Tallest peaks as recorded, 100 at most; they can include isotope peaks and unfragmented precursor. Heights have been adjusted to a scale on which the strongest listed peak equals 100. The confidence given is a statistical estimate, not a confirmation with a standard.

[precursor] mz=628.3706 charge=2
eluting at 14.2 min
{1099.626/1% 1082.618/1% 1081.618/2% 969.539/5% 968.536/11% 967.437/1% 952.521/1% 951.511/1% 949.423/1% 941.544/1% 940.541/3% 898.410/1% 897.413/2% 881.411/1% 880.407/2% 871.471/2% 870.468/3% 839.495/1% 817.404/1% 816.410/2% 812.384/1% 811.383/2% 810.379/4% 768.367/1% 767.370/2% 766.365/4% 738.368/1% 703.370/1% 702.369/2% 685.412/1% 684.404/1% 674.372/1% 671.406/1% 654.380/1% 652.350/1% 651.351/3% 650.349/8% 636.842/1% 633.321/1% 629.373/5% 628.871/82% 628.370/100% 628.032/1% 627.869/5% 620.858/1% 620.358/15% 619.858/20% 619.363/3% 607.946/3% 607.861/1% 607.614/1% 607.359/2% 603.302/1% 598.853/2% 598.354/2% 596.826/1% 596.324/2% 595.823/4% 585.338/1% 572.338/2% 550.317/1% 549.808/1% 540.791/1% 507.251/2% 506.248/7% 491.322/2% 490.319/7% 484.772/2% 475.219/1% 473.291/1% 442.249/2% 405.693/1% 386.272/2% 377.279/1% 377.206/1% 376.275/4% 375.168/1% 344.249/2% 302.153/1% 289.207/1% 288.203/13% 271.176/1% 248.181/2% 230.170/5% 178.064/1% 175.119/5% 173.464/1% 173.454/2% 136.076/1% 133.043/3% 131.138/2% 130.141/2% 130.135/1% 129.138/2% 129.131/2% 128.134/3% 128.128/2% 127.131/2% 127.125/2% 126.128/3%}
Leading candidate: [TMT6plex]-RGEVPAELR, 0.99
Theoretical neutral mass: 1254.7247 Da; Precursor error: +1.5 ppm; Bonds covered: 6 of 8; From protein: NSFL1 cofactor p47 (NSFL1C, Q9UNZ2); Location: 215-223; Order not fixed by the main ion series: G2-E3, P5-A6
Annotation: 628.370 [parent^2+], 628.871 [parent^2+ 13C], 619.858 [parent-NH3^2+], 620.358 [parent-NH3^2+ 13C], 288.203 [y2], 968.536 [b7], 969.539 [b7 13C], 230.170 [cleaved tag], 629.373 [parent^2+ 13C2], 175.119 [y1], 870.468 [y8], 619.363 [parent-H2O^2+], 940.541 [a7], 126.128 [tag reporter], 128.134 [tag reporter], 127.131 [tag reporter], 127.125 [tag reporter], 129.131 [tag reporter], 484.772 [b7^2+], 131.138 [tag reporter], 129.138 [tag reporter], 1081.618 [b8], 128.128 [tag reporter], 130.141 [tag reporter], 386.272 [b1], 572.338 [b3], 871.471 [y8 13C], 941.544 [a7 13C], 289.207 [y2 13C], 951.511 [b7-NH3], 130.135 [tag reporter], 684.404 [y6], 1082.618 [b8 13C], 654.380 [b4-NH3], 952.521 [b7-NH3 13C], 620.858 [parent-NH3^2+ 13C2], 585.338 [y5], 271.176 [y2-NH3], 839.495 [b6], 671.406 [b4], 685.412 [y6 13C]

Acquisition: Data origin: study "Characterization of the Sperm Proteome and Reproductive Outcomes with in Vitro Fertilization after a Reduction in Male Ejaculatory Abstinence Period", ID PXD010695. The sample derives from Homo sapiens. Sample conditions: material: sperm from semen; clinical group: normal. Digested with trypsin. Instrument: Orbitrap Fusion; fragmentation: HCD.